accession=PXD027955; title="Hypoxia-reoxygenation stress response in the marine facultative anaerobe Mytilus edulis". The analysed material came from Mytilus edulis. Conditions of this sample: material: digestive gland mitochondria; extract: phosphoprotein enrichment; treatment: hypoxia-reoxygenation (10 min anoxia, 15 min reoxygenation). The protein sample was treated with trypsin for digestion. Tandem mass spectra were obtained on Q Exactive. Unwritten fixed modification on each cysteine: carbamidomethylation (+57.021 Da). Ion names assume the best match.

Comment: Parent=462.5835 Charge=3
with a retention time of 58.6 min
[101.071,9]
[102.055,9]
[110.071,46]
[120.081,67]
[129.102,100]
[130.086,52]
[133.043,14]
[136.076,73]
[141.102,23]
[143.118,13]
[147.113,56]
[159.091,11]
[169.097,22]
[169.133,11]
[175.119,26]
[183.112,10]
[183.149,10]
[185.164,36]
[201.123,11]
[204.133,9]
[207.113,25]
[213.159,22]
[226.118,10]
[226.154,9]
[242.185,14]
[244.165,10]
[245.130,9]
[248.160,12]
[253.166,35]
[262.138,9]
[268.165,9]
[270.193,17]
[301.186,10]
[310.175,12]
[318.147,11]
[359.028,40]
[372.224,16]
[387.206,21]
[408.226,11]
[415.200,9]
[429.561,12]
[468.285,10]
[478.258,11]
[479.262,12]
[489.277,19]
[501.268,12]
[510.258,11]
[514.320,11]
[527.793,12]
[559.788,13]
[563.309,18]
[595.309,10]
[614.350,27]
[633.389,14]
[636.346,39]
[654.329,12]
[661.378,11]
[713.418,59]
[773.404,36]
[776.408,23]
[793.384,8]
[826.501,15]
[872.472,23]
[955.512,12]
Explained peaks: 175.119 [y1+], 489.277 [y4+], 636.346 [y5+], 773.404 [y6+], 387.206 [y6++], 872.472 [y7+], 510.258 [y8++], 559.788 [y9++], 595.309 [y10++], 429.561 [y11+++], 268.165 [b3+], 955.512 [y8-CH4SO+], 478.258 [y8-CH4SO++], 527.793 [y9-CH4SO++], 563.309 [y10-CH4SO++], 169.133 [a2+], 318.147 [int. AVM[Oxidation]], 415.200 [int. PAVM[Oxidation]], 110.071 [immonium H], 120.081 [immonium F]
Putative peptide: VPAVM[Oxidation]VHFNTVR
How sure: 0.99
Mods: oxidation on M5 | Chemical formula: C62H100N18O16S | Matched intensity: 31% | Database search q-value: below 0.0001